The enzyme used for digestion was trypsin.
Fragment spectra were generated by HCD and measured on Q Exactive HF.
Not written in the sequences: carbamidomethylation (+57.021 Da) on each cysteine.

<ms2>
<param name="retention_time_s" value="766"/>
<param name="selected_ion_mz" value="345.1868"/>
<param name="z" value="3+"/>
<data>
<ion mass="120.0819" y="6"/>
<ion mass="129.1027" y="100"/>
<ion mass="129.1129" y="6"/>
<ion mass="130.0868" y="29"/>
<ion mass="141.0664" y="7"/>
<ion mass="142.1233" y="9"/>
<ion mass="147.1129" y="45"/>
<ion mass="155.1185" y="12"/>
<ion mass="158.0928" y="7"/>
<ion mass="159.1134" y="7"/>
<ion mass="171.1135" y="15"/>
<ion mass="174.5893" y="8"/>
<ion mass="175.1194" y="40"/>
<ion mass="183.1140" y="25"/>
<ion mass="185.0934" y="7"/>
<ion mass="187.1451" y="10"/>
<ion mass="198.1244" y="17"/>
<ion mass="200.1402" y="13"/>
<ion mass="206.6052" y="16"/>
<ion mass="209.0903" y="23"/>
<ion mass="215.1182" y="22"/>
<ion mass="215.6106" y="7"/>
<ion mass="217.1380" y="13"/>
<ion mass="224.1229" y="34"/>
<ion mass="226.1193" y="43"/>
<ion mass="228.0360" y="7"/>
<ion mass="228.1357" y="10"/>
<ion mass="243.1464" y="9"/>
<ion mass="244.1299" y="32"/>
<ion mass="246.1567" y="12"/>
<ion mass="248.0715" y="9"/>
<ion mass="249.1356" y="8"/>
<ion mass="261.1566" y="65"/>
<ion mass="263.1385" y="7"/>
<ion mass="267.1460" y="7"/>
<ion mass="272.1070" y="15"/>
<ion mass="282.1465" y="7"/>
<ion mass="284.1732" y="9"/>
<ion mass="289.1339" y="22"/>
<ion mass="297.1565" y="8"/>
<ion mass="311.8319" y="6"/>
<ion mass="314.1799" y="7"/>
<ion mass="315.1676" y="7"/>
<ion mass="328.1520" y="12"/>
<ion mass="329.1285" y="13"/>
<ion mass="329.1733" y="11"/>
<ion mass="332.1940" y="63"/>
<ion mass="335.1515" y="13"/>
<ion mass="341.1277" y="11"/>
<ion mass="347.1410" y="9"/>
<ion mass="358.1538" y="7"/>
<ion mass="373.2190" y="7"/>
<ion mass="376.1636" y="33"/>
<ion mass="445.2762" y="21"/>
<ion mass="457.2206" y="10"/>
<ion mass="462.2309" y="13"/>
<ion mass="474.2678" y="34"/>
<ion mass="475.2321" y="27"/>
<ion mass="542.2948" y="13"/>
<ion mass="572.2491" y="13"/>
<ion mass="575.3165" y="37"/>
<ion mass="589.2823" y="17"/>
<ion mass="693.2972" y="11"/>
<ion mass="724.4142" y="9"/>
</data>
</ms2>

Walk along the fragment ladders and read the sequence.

Neutral precursor mass: 1032.539 Da, from m/z 345.1868 at charge 3+.

y series, C-terminal end first, starting from the mass of water plus a proton (19.018):
y1 147.1129: +128.0951 = K
y2 261.1566: +114.0437 = N
y3 332.1940: +71.0374 = A
y4 445.2762: +113.0822 = L/I
Intact peptide (MH+) less the final y ion: 588.27 = an unassigned stretch

Take a proton (1.007) as the start and read the b series from the N-terminus:
b2 289.1339: +288.1266 = a gap that may be C(+57.02) + K (this step gives no order)
b3 376.1636: +87.0297 = S
b4 475.2321: +99.0685 = V
b5 589.2823: +114.0502 = N

Reading, N- to C-terminus: <gap 288.1266>SVNLANK (unresolved stretches are given as masses). Read L as L or I.

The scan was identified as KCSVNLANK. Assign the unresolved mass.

288.1266 Da is KC(cam), whose residues add up to 288.126.
Peptide mass: 1032.539 Da (calculated).

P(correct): 0.99
Identified fragments: 129.1027: y_1-H2O, 261.1566: y_2, 332.1940: y_3, 147.1129: y_1, 376.1636: b_3, 244.1299: y_2-NH3, 130.0868: y_1-NH3, 475.2321: b_4, 289.1339: b_2, 445.2762: y_4, 589.2823: b_5, 272.1070: b_2-NH3, 572.2491: b_5-NH3, 542.2948: y_5-NH3, 329.1285: int. CSV-H2O, 457.2206: b_4-H2O, 243.1464: y_2-H2O, 347.1410: int. CSV, 315.1676: y_3-NH3, 358.1538: b_3-H2O, 373.2190: y_7 2+